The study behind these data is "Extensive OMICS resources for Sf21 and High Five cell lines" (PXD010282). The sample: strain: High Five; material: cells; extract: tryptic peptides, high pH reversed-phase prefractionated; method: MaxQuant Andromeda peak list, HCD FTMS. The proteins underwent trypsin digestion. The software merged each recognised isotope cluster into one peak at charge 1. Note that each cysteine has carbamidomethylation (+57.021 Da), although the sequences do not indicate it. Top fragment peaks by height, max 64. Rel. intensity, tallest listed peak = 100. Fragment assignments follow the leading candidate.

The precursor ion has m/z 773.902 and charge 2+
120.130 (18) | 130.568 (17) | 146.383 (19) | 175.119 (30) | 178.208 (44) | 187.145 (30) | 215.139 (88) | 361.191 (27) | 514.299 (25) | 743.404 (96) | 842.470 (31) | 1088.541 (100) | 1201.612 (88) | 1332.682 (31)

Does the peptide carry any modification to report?
None to report.

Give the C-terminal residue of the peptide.
R = arginine.

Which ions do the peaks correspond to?
175.119 = y1; 187.145 = a2; 215.139 = b2; 514.299 = y4; 743.404 = y6; 842.470 = y7; 1088.541 = y9; 1201.612 = y10; 1332.682 = y11

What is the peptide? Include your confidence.
  TLMLDMVQTPLER: 99%

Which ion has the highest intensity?
m/z 1088.541 is y9: the last 9 residues (DMVQTPLER), charge 1+.

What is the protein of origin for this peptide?
UDP-glucuronosyltransferase (LOC113499679, A0A7E5W5V2, Trichoplusia ni), residues 433 to 445.

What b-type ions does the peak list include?
b2.